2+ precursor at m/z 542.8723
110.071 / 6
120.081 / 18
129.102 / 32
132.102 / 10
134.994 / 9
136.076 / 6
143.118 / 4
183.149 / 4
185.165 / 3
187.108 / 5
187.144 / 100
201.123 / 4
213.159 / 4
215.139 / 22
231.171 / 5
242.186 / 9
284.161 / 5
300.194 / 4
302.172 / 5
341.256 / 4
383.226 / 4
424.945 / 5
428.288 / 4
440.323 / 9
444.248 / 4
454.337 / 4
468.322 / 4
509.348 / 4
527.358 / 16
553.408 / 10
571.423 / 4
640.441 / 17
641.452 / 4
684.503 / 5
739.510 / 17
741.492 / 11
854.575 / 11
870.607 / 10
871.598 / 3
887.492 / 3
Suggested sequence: TLSVLKVLVL
Confidence: 99%
PTMs: none; Molecular formula: C52H97N11O13; Share of listed intensity explained: 59%; Protein match: Tubulin-specific chaperone E (TBCE, Q15813); Protein positions: 202-211; Protein's organism: Homo sapiens; Measured neutral mass: 1083.730 Da; Order not shown by the fragments: T1-L2, K6-V7
What each peak is:
132.102,y(1)
187.108,internal-SV
187.144,a(2)
201.123,internal-LS
213.159,y(2)-18
215.139,b(2)
231.171,y(2)
242.186,internal-LK
284.161,b(3)-18
300.194,internal-LSV
302.172,b(3)
341.256,internal-VLK
383.226,b(4)-18
428.288,internal-SVLK
440.323,internal-VLKV
468.322,b(9)-18^2
571.423,y(5)
684.503,y(6)
741.492,b(7)
854.575,b(8)
870.607,y(8)

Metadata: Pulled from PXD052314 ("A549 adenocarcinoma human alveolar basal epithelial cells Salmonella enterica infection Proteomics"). Species in the dataset: Escherichia coli and Homo sapiens. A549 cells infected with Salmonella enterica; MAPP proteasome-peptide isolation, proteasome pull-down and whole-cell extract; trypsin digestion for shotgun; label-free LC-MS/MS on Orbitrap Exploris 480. Experimental condition: strain: A549; material: cells. No protease digestion was performed before the peptides were measured. Tandem mass spectra were obtained on Orbitrap Exploris 480 by means of HCD fragmentation.